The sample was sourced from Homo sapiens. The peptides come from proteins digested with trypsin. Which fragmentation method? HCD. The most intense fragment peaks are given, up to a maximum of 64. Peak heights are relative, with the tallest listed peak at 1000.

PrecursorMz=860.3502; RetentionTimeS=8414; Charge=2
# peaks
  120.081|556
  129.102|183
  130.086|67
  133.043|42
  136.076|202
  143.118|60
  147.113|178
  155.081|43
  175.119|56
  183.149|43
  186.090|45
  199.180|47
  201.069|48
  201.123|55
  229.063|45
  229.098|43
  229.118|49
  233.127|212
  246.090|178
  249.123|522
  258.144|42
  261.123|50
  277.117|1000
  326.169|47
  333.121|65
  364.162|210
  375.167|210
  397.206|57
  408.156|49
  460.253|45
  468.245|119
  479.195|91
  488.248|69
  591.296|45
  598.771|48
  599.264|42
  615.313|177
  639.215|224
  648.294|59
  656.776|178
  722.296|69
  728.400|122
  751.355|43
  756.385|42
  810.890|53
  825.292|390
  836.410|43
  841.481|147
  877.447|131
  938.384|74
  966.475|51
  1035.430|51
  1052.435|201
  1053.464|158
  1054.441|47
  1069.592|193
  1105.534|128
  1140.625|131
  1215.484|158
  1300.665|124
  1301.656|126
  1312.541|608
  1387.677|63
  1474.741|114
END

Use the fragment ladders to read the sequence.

With m/z 860.3502 and charge 2+, the precursor has a neutral mass of 1718.686 Da.

y ions in order from the C-terminus, measured from water plus a proton (19.018):
y1 147.113: +128.095 = K
y3 364.162: +217.049 = a gap consistent with C(+57.02) + G
y4 479.195: +115.033 = D
y5 639.215: +160.020 = C(+57.02)
y6 825.292: +186.077 = W
y7 938.384: +113.092 = L/I
y8 1052.435: +114.051 = N
y9 1215.484: +163.049 = Y
y10 1312.541: +97.057 = P
From the final y ion to the whole peptide (MH+): 407.15 = a gap (residues unknown)

b ions, from the N-terminus, starting at a proton (1.007):
b2 277.117: +276.110 = a gap consistent with E + F
b3 408.156: +131.039 = M

Combined: <gap 276.110>MPYNLWC[Carbamidomethyl]D<gap 217.049>K. These steps give only the mass of each gap. Each L may be isoleucine.

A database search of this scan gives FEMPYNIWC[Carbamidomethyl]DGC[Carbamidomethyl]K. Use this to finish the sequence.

FE weighs 276.111, for the gap of 276.110.
GC[Carbamidomethyl] weighs 217.052, for the gap of 217.049.
Calculated mass 1718.689 Da; observed 1718.686 Da.

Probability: 0.99
Identified fragments: 120.08 [immonium F], 129.10 [y1-H2O], 130.09 [y1-NH3], 133.04 [immonium C(cam)], 136.08 [immonium Y], 147.11 [y1], 229.10 [internal MP], 233.13 [internal PY-CO], 249.12 [a2], 261.12 [internal PY], 277.12 [b2], 364.16 [y3], 375.17 [internal PYN], 408.16 [b3], 479.20 [y4], 488.25 [internal PYNI], 639.22 [y5], 656.78 [y10++], 722.30 [y11++], 825.29 [y6], 938.38 [y7], 1052.44 [y8], 1215.48 [y9], 1312.54 [y10]